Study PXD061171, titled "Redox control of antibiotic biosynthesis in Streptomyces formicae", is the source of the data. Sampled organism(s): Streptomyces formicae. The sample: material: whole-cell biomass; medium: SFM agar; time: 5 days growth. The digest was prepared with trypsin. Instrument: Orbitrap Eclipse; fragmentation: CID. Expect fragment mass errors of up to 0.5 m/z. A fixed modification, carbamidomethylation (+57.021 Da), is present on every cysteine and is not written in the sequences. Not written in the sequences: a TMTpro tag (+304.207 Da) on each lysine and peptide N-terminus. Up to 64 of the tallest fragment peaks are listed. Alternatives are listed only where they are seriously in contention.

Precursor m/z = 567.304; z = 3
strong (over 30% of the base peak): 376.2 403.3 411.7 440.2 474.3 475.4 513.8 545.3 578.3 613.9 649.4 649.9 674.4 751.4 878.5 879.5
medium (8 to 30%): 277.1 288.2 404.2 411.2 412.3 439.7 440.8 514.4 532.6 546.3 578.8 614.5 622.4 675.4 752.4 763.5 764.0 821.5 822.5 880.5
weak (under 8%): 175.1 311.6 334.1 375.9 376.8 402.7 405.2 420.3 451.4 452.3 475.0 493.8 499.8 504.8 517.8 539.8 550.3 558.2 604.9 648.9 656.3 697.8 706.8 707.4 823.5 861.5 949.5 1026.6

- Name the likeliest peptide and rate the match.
  - AVFEAGFEAADLR (99%)

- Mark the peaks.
  175.1 = y1; 288.2 = y2; 376.2 = b1; 403.3 = y3; 404.2 = y3 isotope; 411.2 = y7²⁺; 439.7 = y8²⁺; 474.3 = y4; 504.8 = b7-H2O²⁺; 513.8 = b7²⁺; 539.8 = y10²⁺; 545.3 = y5; 546.3 = y5 isotope; 578.3 = b8²⁺; 622.4 = b3; 649.4 = b10²⁺; 656.3 = y6-H2O; 674.4 = y6; 675.4 = y6 isotope; 706.8 = b11²⁺; 751.4 = b4; 752.4 = b4 isotope; 763.5 = b12²⁺; 821.5 = y7; 822.5 = b5; 823.5 = b5 isotope; 878.5 = y8; 879.5 = b6; 880.5 = b6 isotope; 949.5 = y9; 1026.6 = b7

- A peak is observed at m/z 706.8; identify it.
  m/z 706.8 is due to b11²⁺, that is, the first 11 residues (AVFEAGFEAAD), charge 2+.

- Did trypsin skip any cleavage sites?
  None were missed.

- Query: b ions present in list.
  b1, b3, b4, b5, b6, b7, b8, b10, b11 and b12.

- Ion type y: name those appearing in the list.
  y1, y2, y3, y4, y5, y6, y7, y8, y9 and y10.